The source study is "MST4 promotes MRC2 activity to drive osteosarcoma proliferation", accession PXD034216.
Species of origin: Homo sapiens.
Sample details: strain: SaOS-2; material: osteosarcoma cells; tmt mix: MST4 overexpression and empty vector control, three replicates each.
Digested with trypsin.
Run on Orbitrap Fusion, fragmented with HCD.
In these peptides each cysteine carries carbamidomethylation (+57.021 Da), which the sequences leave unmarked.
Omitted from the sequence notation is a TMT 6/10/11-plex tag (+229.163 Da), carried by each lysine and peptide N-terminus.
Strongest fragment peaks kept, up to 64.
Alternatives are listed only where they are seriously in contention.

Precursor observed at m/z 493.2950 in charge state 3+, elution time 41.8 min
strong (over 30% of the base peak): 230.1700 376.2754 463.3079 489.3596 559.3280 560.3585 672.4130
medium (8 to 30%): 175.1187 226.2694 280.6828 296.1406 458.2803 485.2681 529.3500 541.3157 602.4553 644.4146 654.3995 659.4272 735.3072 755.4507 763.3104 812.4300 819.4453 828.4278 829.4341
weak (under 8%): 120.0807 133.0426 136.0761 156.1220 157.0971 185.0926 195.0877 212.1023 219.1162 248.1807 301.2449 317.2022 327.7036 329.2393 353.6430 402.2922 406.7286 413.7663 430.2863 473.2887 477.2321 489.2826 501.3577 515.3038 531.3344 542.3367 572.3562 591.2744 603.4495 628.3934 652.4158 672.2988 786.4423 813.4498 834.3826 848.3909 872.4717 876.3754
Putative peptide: VETLM[+15.9949]VPSK
Reliability: 99%
Alternative assignments: -
PTMs: oxidation on M5
Share of listed intensity explained: 63%
Neutral mass: 1476.863 Da
Peak annotations: y3 at 560.3585 | y1 at 376.2754 | b4 at 672.4130 | b3 at 559.3280 | y2 at 463.3079 | intact tag at 230.1700 | y3++ at 280.6828 | b2 at 458.2803 | b5-CH4SO at 755.4507 | b5 at 819.4453 | a4 at 644.4146 | b3-H2O at 541.3157 | y4 at 659.4272 | b4-H2O at 654.3995 | a3 at 531.3344 | b1 at 329.2393 | internal-PS-CO at 157.0971 | a2 at 430.2863 | a1 at 301.2449 | internal-PS at 185.0926